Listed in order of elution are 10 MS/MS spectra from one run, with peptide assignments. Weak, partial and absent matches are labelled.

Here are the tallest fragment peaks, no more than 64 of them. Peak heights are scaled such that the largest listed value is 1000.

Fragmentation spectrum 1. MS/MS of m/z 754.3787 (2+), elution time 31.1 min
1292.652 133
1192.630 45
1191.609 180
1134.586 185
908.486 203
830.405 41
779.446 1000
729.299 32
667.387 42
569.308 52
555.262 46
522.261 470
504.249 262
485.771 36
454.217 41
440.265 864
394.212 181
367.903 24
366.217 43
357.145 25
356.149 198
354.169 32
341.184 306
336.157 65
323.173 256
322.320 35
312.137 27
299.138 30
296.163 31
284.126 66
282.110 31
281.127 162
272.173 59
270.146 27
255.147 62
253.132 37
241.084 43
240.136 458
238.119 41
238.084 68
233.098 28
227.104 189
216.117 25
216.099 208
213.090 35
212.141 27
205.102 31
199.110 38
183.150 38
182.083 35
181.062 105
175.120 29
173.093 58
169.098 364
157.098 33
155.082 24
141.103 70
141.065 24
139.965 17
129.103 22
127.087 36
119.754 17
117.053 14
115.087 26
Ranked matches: {"SQTGPEEPLEPAPR": "99%"}
Matched intensity: 54%
Observed mass: 1506.743 Da
Stretches of unproven order: S1-Q2, P5-E6, P8-L9, P11-A12
Fragment assignments:
1292.652 133 [y12]
1192.630 45 [?]
1191.609 180 [y11]
1134.586 185 [y10]
908.486 203 [y8]
830.405 41 [?]
779.446 1000 [y7]
729.299 32 [?]
667.387 42 [?]
569.308 52 [y5]
555.262 46 [?]
522.261 470 [?]
504.249 262 [?]
485.771 36 [?]
454.217 41 [?]
440.265 864 [y4]
394.212 181 [?]
367.903 24 [?]
366.217 43 [?]
357.145 25 [b4-NH3]
356.149 198 [internal-PEE]
354.169 32 [?]
341.184 306 [?]
336.157 65 [?]
323.173 256 [?]
322.320 35 [?]
312.137 27 [?]
299.138 30 [b3-H2O]
296.163 31 [?]
284.126 66 [internal-GPE]
282.110 31 [?]
281.127 162 [?]
272.173 59 [y2]
270.146 27 [?]
255.147 62 [y2-NH3]
253.132 37 [?]
241.084 43 [?]
240.136 458 [?]
238.119 41 [?]
238.084 68 [?]
233.098 28 [?]
227.104 189 [internal-PE]
216.117 25 [?]
216.099 208 [b2]
213.090 35 [?]
212.141 27 [?]
205.102 31 [?]
199.110 38 [internal-PE-CO]
183.150 38 [?]
182.083 35 [?]
181.062 105 [?]
175.120 29 [y1]
173.093 58 [?]
169.098 364 [internal-PA]
157.098 33 [?]
155.082 24 [internal-GP]
141.103 70 [internal-PA-CO]
141.065 24 [?]
139.965 17 [?]
129.103 22 [?]
127.087 36 [internal-GP-CO]
119.754 17 [?]
117.053 14 [?]
115.087 26 [?]

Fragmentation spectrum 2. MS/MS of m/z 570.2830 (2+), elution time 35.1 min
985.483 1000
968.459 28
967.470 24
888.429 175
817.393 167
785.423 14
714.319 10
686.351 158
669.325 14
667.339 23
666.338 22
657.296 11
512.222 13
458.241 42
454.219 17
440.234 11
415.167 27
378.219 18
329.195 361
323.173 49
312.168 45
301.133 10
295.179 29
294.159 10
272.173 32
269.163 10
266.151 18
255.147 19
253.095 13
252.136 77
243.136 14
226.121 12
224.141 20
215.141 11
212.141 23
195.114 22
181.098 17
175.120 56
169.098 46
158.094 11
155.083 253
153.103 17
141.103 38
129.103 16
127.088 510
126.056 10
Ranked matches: {"GPPAMDLEGPR": "99%"}
Matched intensity: 93%
Observed mass: 1138.551 Da
Stretches of unproven order: G1-P2, D6-L7
Fragment assignments:
985.483 1000 [y9]
968.459 28 [y9-NH3]
967.470 24 [y9-H2O]
888.429 175 [y8]
817.393 167 [y7]
785.423 14 [?]
714.319 10 [?]
686.351 158 [y6]
669.325 14 [y6-NH3]
667.339 23 [?]
666.338 22 [?]
657.296 11 [internal-PAMDLE]
512.222 13 [internal-PPAMD]
458.241 42 [y4]
454.219 17 [b5]
440.234 11 [?]
415.167 27 [internal-PAMD]
378.219 18 [?]
329.195 361 [y3]
323.173 49 [b4]
312.168 45 [y3-NH3]
301.133 10 [?]
295.179 29 [a4]
294.159 10 [?]
272.173 32 [y2]
269.163 10 [?]
266.151 18 [internal-PPA]
255.147 19 [y2-NH3]
253.095 13 [?]
252.136 77 [b3]
243.136 14 [internal-LE]
226.121 12 [?]
224.141 20 [a3]
215.141 11 [internal-LE-CO]
212.141 23 [?]
195.114 22 [internal-PP]
181.098 17 [?]
175.120 56 [y1]
169.098 46 [internal-PA]
158.094 11 [y1-NH3]
155.083 253 [b2]
153.103 17 [?]
141.103 38 [internal-PA-CO]
129.103 16 [?]
127.088 510 [a2]
126.056 10 [?]

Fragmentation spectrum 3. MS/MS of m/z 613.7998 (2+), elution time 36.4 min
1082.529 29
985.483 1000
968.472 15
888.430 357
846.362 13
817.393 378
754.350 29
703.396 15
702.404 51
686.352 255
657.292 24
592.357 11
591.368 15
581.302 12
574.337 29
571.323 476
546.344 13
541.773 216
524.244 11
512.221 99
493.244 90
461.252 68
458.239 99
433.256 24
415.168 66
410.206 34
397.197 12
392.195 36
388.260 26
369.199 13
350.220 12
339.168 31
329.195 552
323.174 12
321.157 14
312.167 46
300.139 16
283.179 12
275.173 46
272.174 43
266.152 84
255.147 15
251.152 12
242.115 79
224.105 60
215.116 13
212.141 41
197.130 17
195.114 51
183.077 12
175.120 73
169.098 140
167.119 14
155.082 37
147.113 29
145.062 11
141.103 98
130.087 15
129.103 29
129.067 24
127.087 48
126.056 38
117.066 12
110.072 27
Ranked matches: {"SGPPAMDLEGPR": "99%"}
Matched intensity: 87%
Observed mass: 1225.585 Da
Stretches of unproven order: S1-G2
Fragment assignments:
1082.529 29 [y10]
985.483 1000 [y9]
968.472 15 [?]
888.430 357 [y8]
846.362 13 [?]
817.393 378 [y7]
754.350 29 [?]
703.396 15 [?]
702.404 51 [?]
686.352 255 [y6]
657.292 24 [internal-PAMDLE]
592.357 11 [?]
591.368 15 [?]
581.302 12 [?]
574.337 29 [?]
571.323 476 [y5]
546.344 13 [?]
541.773 216 [y10++]
524.244 11 [?]
512.221 99 [internal-PPAMD]
493.244 90 [y9++]
461.252 68 [?]
458.239 99 [y4]
433.256 24 [?]
415.168 66 [internal-PAMD]
410.206 34 [b5]
397.197 12 [?]
392.195 36 [b5-H2O]
388.260 26 [?]
369.199 13 [?]
350.220 12 [?]
339.168 31 [b4]
329.195 552 [y3]
323.174 12 [internal-GPPA]
321.157 14 [b4-H2O]
312.167 46 [y3-NH3]
300.139 16 [internal-PAM]
283.179 12 [?]
275.173 46 [?]
272.174 43 [y2]
266.152 84 [internal-PPA]
255.147 15 [y2-NH3]
251.152 12 [?]
242.115 79 [b3]
224.105 60 [b3-H2O]
215.116 13 [?]
212.141 41 [?]
197.130 17 [?]
195.114 51 [internal-PP]
183.077 12 [?]
175.120 73 [y1]
169.098 140 [internal-PA]
167.119 14 [internal-PP-CO]
155.082 37 [internal-GP]
147.113 29 [?]
145.062 11 [b2]
141.103 98 [internal-PA-CO]
130.087 15 [?]
129.103 29 [?]
129.067 24 [?]
127.087 48 [internal-GP-CO]
126.056 38 [?]
117.066 12 [a2]
110.072 27 [?]

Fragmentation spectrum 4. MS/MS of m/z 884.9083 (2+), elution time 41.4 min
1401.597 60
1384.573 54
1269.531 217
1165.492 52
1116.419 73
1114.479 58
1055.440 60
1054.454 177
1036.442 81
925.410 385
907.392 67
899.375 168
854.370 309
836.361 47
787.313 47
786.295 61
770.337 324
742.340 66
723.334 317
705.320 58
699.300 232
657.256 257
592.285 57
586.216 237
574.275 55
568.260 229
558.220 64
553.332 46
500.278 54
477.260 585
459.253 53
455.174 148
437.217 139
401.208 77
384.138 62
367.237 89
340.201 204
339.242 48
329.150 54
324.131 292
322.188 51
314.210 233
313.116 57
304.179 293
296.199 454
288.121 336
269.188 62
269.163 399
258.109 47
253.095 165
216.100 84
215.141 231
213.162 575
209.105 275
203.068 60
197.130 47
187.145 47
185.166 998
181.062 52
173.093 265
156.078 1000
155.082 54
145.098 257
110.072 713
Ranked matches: {"VLTADSQEAMMDHALH": "99%"}
Matched intensity: 78%
Observed mass: 1767.802 Da
Stretches of unproven order: V1-L2, S6-Q7
Fragment assignments:
1401.597 60 [?]
1384.573 54 [y12]
1269.531 217 [?]
1165.492 52 [y10-NH3]
1116.419 73 [?]
1114.479 58 [?]
1055.440 60 [?]
1054.454 177 [y9]
1036.442 81 [y9-H2O]
925.410 385 [y8]
907.392 67 [y8-H2O]
899.375 168 [?]
854.370 309 [y7]
836.361 47 [y7-H2O]
787.313 47 [?]
786.295 61 [?]
770.337 324 [?]
742.340 66 [?]
723.334 317 [y6]
705.320 58 [y6-H2O]
699.300 232 [?]
657.256 257 [?]
592.285 57 [y5]
586.216 237 [?]
574.275 55 [y5-H2O]
568.260 229 [?]
558.220 64 [?]
553.332 46 [?]
500.278 54 [b5]
477.260 585 [y4]
459.253 53 [y4-H2O]
455.174 148 [internal-MDHA]
437.217 139 [internal-DHAL]
401.208 77 [internal-LTAD]
384.138 62 [internal-MDH]
367.237 89 [b4-H2O]
340.201 204 [y3]
339.242 48 [?]
329.150 54 [internal-QEA]
324.131 292 [internal-DHA]
322.188 51 [y3-H2O]
314.210 233 [b3]
313.116 57 [?]
304.179 293 [?]
296.199 454 [b3-H2O]
288.121 336 [internal-TAD]
269.188 62 [?]
269.163 399 [y2]
258.109 47 [internal-QE]
253.095 165 [internal-DH]
216.100 84 [internal-SQ]
215.141 231 [internal-LT]
213.162 575 [b2]
209.105 275 [internal-HA]
203.068 60 [internal-DS]
197.130 47 [internal-LT-H2O]
187.145 47 [internal-LT-CO]
185.166 998 [a2]
181.062 52 [?]
173.093 265 [internal-TA]
156.078 1000 [y1]
155.082 54 [internal-TA-H2O]
145.098 257 [internal-TA-CO]
110.072 713 [imm H]

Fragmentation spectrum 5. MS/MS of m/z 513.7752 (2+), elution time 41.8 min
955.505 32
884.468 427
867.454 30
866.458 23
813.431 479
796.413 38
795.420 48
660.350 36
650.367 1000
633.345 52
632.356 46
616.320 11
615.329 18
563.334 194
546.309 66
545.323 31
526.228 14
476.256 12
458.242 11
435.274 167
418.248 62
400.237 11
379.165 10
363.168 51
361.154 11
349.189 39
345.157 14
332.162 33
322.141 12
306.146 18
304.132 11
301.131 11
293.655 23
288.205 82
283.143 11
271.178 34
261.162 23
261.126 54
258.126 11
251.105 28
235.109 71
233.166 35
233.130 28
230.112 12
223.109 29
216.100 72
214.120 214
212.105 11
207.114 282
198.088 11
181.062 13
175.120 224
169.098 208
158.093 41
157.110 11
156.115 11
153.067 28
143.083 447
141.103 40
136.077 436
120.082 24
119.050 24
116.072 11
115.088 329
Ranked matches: {"AAAYSQFLR": "99%"}
Matched intensity: 87%
Observed mass: 1025.536 Da
Stretches of unproven order: none
Fragment assignments:
955.505 32 [y8]
884.468 427 [y7]
867.454 30 [?]
866.458 23 [y7-H2O]
813.431 479 [y6]
796.413 38 [?]
795.420 48 [y6-H2O]
660.350 36 [?]
650.367 1000 [y5]
633.345 52 [y5-NH3]
632.356 46 [y5-H2O]
616.320 11 [?]
615.329 18 [?]
563.334 194 [y4]
546.309 66 [y4-NH3]
545.323 31 [y4-H2O]
526.228 14 [?]
476.256 12 [internal-SQFL]
458.242 11 [?]
435.274 167 [y3]
418.248 62 [y3-NH3]
400.237 11 [?]
379.165 10 [internal-YSQ]
363.168 51 [internal-SQF]
361.154 11 [internal-YSQ-H2O]
349.189 39 [?]
345.157 14 [internal-SQF-H2O]
332.162 33 [?]
322.141 12 [internal-AYS]
306.146 18 [internal-AAY]
304.132 11 [internal-AYS-H2O]
301.131 11 [?]
293.655 23 [?]
288.205 82 [y2]
283.143 11 [?]
271.178 34 [y2-NH3]
261.162 23 [internal-FL]
261.126 54 [?]
258.126 11 [?]
251.105 28 [internal-YS]
235.109 71 [internal-AY]
233.166 35 [internal-FL-CO]
233.130 28 [?]
230.112 12 [?]
223.109 29 [internal-YS-CO]
216.100 72 [internal-SQ]
214.120 214 [b3]
212.105 11 [?]
207.114 282 [internal-AY-CO]
198.088 11 [internal-SQ-H2O]
181.062 13 [?]
175.120 224 [y1]
169.098 208 [?]
158.093 41 [y1-NH3]
157.110 11 [y1-H2O]
156.115 11 [?]
153.067 28 [?]
143.083 447 [b2]
141.103 40 [?]
136.077 436 [imm Y]
120.082 24 [imm F]
119.050 24 [?]
116.072 11 [?]
115.088 329 [a2]

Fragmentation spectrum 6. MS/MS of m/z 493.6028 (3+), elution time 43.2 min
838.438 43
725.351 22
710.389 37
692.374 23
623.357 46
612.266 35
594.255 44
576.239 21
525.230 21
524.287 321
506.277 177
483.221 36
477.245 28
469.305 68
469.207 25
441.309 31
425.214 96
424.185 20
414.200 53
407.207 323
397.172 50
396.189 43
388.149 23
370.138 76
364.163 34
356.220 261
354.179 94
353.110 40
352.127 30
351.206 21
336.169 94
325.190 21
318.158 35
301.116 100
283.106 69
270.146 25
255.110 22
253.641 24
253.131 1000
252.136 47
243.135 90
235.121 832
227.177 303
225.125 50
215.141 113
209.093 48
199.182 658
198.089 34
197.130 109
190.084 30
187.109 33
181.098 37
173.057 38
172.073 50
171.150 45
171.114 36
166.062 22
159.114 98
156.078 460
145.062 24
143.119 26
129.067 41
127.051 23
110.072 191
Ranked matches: {"IIEIN[+0.9840]GQSVVATPH": "70%", "IIEINGQ[+0.9840]SVVATPH": "30%"}
Same sequence; the site is what is uncertain.
Observed mass: 1477.787 Da
Fragment assignments, assuming the first:
838.438 43 [?]
725.351 22 [?]
710.389 37 [y7]
692.374 23 [y7-H2O]
623.357 46 [y6]
612.266 35 [?]
594.255 44 [?]
576.239 21 [?]
525.230 21 [?]
524.287 321 [y5]
506.277 177 [y5-H2O]
483.221 36 [?]
477.245 28 [?]
469.305 68 [b4]
469.207 25 [?]
441.309 31 [a4]
425.214 96 [y4]
424.185 20 [?]
414.200 53 [internal-IN[+0.9840]GQ]
407.207 323 [y4-H2O]
397.172 50 [?]
396.189 43 [?]
388.149 23 [internal-N[+0.9840]GQS]
370.138 76 [?]
364.163 34 [?]
356.220 261 [b3]
354.179 94 [y3]
353.110 40 [?]
352.127 30 [?]
351.206 21 [?]
336.169 94 [y3-H2O]
325.190 21 [?]
318.158 35 [?]
301.116 100 [internal-N[+0.9840]GQ]
283.106 69 [?]
270.146 25 [internal-ATP]
255.110 22 [?]
253.641 24 [y5-H2O++]
253.131 1000 [y2]
252.136 47 [internal-ATP-H2O]
243.135 90 [internal-IE]
235.121 832 [y2-H2O]
227.177 303 [b2]
225.125 50 [internal-IE-H2O]
215.141 113 [internal-IE-CO]
209.093 48 [?]
199.182 658 [a2]
198.089 34 [?]
197.130 109 [?]
190.084 30 [?]
187.109 33 [internal-SV]
181.098 37 [?]
173.057 38 [internal-N[+0.9840]G]
172.073 50 [?]
171.150 45 [?]
171.114 36 [internal-VA]
166.062 22 [?]
159.114 98 [internal-SV-CO]
156.078 460 [y1]
145.062 24 [internal-N[+0.9840]G-CO]
143.119 26 [internal-VA-CO]
129.067 41 [?]
127.051 23 [?]
110.072 191 [imm H]

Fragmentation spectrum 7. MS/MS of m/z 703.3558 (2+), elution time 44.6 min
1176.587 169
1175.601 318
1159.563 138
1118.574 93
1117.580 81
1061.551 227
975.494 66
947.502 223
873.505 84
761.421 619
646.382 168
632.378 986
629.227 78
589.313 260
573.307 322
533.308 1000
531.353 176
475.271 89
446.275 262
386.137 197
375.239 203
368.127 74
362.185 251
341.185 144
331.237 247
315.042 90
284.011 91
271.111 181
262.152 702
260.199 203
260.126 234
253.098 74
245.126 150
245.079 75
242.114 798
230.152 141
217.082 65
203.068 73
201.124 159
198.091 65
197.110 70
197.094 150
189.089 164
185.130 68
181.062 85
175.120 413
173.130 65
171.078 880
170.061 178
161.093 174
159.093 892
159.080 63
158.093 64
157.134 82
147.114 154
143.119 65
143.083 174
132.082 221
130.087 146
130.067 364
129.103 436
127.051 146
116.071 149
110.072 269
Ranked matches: {"TKN[+0.9840]NWEVSALSR": "85%"}
Matched intensity: 42%
Observed mass: 1404.697 Da
Stretches of unproven order: T1-K2
Fragment assignments:
1176.587 169 [?]
1175.601 318 [?]
1159.563 138 [?]
1118.574 93 [?]
1117.580 81 [?]
1061.551 227 [y9]
975.494 66 [?]
947.502 223 [y8]
873.505 84 [?]
761.421 619 [y7]
646.382 168 [?]
632.378 986 [y6]
629.227 78 [?]
589.313 260 [?]
573.307 322 [?]
533.308 1000 [y5]
531.353 176 [?]
475.271 89 [?]
446.275 262 [y4]
386.137 197 [?]
375.239 203 [y3]
368.127 74 [?]
362.185 251 [?]
341.185 144 [?]
331.237 247 [?]
315.042 90 [?]
284.011 91 [?]
271.111 181 [?]
262.152 702 [y2]
260.199 203 [?]
260.126 234 [?]
253.098 74 [?]
245.126 150 [y2-NH3]
245.079 75 [?]
242.114 798 [?]
230.152 141 [b2]
217.082 65 [?]
203.068 73 [?]
201.124 159 [internal-LS]
198.091 65 [?]
197.110 70 [?]
197.094 150 [?]
189.089 164 [?]
185.130 68 [internal-AL]
181.062 85 [?]
175.120 413 [y1]
173.130 65 [internal-LS-CO]
171.078 880 [?]
170.061 178 [?]
161.093 174 [?]
159.093 892 [imm W]
159.080 63 [?]
158.093 64 [y1-NH3]
157.134 82 [internal-AL-CO]
147.114 154 [?]
143.119 65 [?]
143.083 174 [?]
132.082 221 [?]
130.087 146 [?]
130.067 364 [?]
129.103 436 [?]
127.051 146 [?]
116.071 149 [?]
110.072 269 [?]

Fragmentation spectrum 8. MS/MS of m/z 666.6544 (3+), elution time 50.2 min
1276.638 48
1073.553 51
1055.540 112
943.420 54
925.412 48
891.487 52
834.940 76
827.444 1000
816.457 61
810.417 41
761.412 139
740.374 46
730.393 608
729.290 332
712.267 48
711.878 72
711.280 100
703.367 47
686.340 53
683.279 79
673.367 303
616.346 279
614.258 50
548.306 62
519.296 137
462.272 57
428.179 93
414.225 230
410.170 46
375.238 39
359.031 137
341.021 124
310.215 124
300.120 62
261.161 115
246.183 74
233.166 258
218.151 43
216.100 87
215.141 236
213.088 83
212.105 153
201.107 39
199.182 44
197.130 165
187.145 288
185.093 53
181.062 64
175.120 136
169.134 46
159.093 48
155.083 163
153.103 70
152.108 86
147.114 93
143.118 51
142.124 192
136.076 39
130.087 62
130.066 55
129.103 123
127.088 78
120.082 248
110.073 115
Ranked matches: {"LTPDSQWDPMPGGPGSLSR": "99%"}
Matched intensity: 61%
Observed mass: 1996.941 Da
Stretches of unproven order: L1-T2, P3-D8, P9-M10, L17-S18
Fragment assignments:
1276.638 48 [?]
1073.553 51 [?]
1055.540 112 [y11]
943.420 54 [b8]
925.412 48 [b8-H2O]
891.487 52 [?]
834.940 76 [?]
827.444 1000 [y9]
816.457 61 [?]
810.417 41 [y9-NH3]
761.412 139 [?]
740.374 46 [?]
730.393 608 [y8]
729.290 332 [internal-PDSQWD]
712.267 48 [?]
711.878 72 [?]
711.280 100 [?]
703.367 47 [?]
686.340 53 [?]
683.279 79 [?]
673.367 303 [y7]
616.346 279 [y6]
614.258 50 [internal-PDSQW]
548.306 62 [?]
519.296 137 [y5]
462.272 57 [y4]
428.179 93 [internal-PDSQ]
414.225 230 [y9++]
410.170 46 [?]
375.238 39 [y3]
359.031 137 [?]
341.021 124 [?]
310.215 124 [?]
300.120 62 [internal-PDS]
261.161 115 [?]
246.183 74 [?]
233.166 258 [?]
218.151 43 [?]
216.100 87 [internal-SQ]
215.141 236 [b2]
213.088 83 [internal-PD]
212.105 153 [internal-PGG]
201.107 39 [?]
199.182 44 [?]
197.130 165 [b2-H2O]
187.145 288 [a2]
185.093 53 [internal-PD-CO]
181.062 64 [?]
175.120 136 [y1]
169.134 46 [?]
159.093 48 [imm W]
155.083 163 [internal-PG]
153.103 70 [?]
152.108 86 [?]
147.114 93 [?]
143.118 51 [?]
142.124 192 [?]
136.076 39 [?]
130.087 62 [?]
130.066 55 [?]
129.103 123 [?]
127.088 78 [internal-PG-CO]
120.082 248 [?]
110.073 115 [?]

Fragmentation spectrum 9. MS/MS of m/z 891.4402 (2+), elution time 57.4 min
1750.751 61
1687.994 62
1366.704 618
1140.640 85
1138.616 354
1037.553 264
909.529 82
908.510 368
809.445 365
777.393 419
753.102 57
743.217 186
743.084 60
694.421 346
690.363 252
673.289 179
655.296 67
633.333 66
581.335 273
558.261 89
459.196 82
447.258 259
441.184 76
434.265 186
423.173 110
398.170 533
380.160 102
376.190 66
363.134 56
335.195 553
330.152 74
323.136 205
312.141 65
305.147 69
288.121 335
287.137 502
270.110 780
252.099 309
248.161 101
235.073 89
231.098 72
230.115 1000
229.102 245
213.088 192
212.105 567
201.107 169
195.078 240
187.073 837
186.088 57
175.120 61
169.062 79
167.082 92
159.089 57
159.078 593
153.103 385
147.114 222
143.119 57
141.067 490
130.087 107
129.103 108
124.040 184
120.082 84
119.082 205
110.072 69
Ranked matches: {"GETQPMTEVDLFVSTK": "99%"}
Matched intensity: 66%
Observed mass: 1780.866 Da
Stretches of unproven order: G1-E2, P5-M6
Fragment assignments:
1750.751 61 [?]
1687.994 62 [?]
1366.704 618 [y12]
1140.640 85 [?]
1138.616 354 [y10]
1037.553 264 [y9]
909.529 82 [?]
908.510 368 [y8]
809.445 365 [y7]
777.393 419 [?]
753.102 57 [?]
743.217 186 [?]
743.084 60 [?]
694.421 346 [y6]
690.363 252 [?]
673.289 179 [internal-PMTEVD]
655.296 67 [?]
633.333 66 [?]
581.335 273 [y5]
558.261 89 [internal-PMTEV]
459.196 82 [internal-PMTE]
447.258 259 [?]
441.184 76 [?]
434.265 186 [y4]
423.173 110 [?]
398.170 533 [b4-H2O]
380.160 102 [?]
376.190 66 [internal-DLF]
363.134 56 [?]
335.195 553 [y3]
330.152 74 [internal-PMT]
323.136 205 [?]
312.141 65 [internal-PMT-H2O]
305.147 69 [?]
288.121 335 [b3]
287.137 502 [?]
270.110 780 [b3-H2O]
252.099 309 [?]
248.161 101 [y2]
235.073 89 [?]
231.098 72 [internal-ET]
230.115 1000 [internal-TQ]
229.102 245 [internal-PM]
213.088 192 [internal-ET-H2O]
212.105 567 [internal-TQ-H2O]
201.107 169 [internal-PM-CO]
195.078 240 [?]
187.073 837 [b2]
186.088 57 [?]
175.120 61 [?]
169.062 79 [b2-H2O]
167.082 92 [?]
159.089 57 [?]
159.078 593 [a2]
153.103 385 [?]
147.114 222 [y1]
143.119 57 [?]
141.067 490 [?]
130.087 107 [y1-NH3]
129.103 108 [y1-H2O]
124.040 184 [?]
120.082 84 [imm F]
119.082 205 [?]
110.072 69 [?]

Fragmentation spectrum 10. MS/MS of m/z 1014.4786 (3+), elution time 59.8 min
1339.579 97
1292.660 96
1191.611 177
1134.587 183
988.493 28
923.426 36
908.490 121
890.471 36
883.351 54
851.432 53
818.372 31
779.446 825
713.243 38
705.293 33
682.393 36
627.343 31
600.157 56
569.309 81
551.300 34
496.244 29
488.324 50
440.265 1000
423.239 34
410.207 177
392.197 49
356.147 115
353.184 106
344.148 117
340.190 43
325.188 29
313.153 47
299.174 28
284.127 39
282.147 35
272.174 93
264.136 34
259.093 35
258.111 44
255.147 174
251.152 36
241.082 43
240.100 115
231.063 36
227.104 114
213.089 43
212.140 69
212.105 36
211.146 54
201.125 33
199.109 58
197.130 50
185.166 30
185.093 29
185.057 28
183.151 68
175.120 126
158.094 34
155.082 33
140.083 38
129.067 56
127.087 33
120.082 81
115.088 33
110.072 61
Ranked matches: {"DLLGLLHC[+57.0215]EEC[+57.0215]PPSQTGPEEPLEPAPR": "90%"}
Matched intensity: 74%
Observed mass: 3040.414 Da
Stretches of unproven order: D1-C11, P12-Q15, P18-E19, P24-A25
Fragment assignments:
1339.579 97 [?]
1292.660 96 [y12]
1191.611 177 [y11]
1134.587 183 [y10]
988.493 28 [?]
923.426 36 [?]
908.490 121 [y8]
890.471 36 [y8-H2O]
883.351 54 [?]
851.432 53 [y16++]
818.372 31 [?]
779.446 825 [y7]
713.243 38 [?]
705.293 33 [?]
682.393 36 [y6]
627.343 31 [?]
600.157 56 [?]
569.309 81 [y5]
551.300 34 [y5-H2O]
496.244 29 [?]
488.324 50 [?]
440.265 1000 [y4]
423.239 34 [y4-NH3]
410.207 177 [internal-PPSQ]
392.197 49 [?]
356.147 115 [internal-PEE]
353.184 106 [?]
344.148 117 [?]
340.190 43 [internal-EPL]
325.188 29 [?]
313.153 47 [internal-PSQ]
299.174 28 [?]
284.127 39 [internal-GPE]
282.147 35 [internal-PPS]
272.174 93 [y2]
264.136 34 [internal-PPS-H2O]
259.093 35 [internal-EE]
258.111 44 [?]
255.147 174 [y2-NH3]
251.152 36 [internal-LH]
241.082 43 [internal-EE-H2O]
240.100 115 [?]
231.063 36 [?]
227.104 114 [internal-PE]
213.089 43 [?]
212.140 69 [?]
212.105 36 [?]
211.146 54 [internal-PL]
201.125 33 [a2]
199.109 58 [internal-PE-CO]
197.130 50 [?]
185.166 30 [?]
185.093 29 [internal-PS]
185.057 28 [?]
183.151 68 [internal-PL-CO]
175.120 126 [y1]
158.094 34 [y1-NH3]
155.082 33 [internal-GP]
140.083 38 [?]
129.067 56 [?]
127.087 33 [internal-GP-CO]
120.082 81 [?]
115.088 33 [?]
110.072 61 [imm H]

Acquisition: The biological material was derived from Homo sapiens. Fragmentation technique: HCD.